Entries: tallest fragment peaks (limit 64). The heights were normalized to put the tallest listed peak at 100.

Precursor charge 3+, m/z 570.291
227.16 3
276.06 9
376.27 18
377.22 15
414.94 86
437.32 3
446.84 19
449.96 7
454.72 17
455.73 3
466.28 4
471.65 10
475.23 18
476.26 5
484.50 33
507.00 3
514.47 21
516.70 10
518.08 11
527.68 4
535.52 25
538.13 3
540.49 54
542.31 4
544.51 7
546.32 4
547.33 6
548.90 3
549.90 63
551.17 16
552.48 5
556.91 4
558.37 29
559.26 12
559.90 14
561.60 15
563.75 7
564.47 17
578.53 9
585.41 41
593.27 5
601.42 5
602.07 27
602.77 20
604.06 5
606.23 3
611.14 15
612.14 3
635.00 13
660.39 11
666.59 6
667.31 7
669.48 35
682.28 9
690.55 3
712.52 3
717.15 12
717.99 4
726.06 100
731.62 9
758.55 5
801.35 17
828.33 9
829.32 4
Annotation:
y2 276.06
y8++ 454.72
b7++ 514.47
y4 540.49
b8++ 549.90
precursor-H2O+++ 564.47
b9++ 585.41
y5-H2O 593.27
y5 611.14
y5 iso1 612.14
y6 682.28
b5 801.35
Possible peptides:
- [+229.1629]-VLEDDPEAAYTTR	0.90
Mods: a TMT 6/10/11-plex tag on the N-terminus
Chemical formula: C71[13C]4H118N17[15N]O27
Explained intensity: 28%
Bond coverage: 5 of 12
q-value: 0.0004
Residues the ladder does not order: V1-D5, P6-E7, Y10-T11, T12-R13

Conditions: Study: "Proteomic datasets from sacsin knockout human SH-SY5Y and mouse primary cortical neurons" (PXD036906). The biological source of the sample is Mus musculus. Lysates acetone precipitated, reduced, alkylated, trypsin digested, TMT labelled and mixed, high pH reversed-phase fractionated into 24 concatenated fractions; nanoLC C18 on Orbitrap Fusion Lumos in SPS-MS3 mode. Protease for the digest: trypsin. Acquired with CID fragmentation. Expect fragment mass errors of up to 0.5 m/z.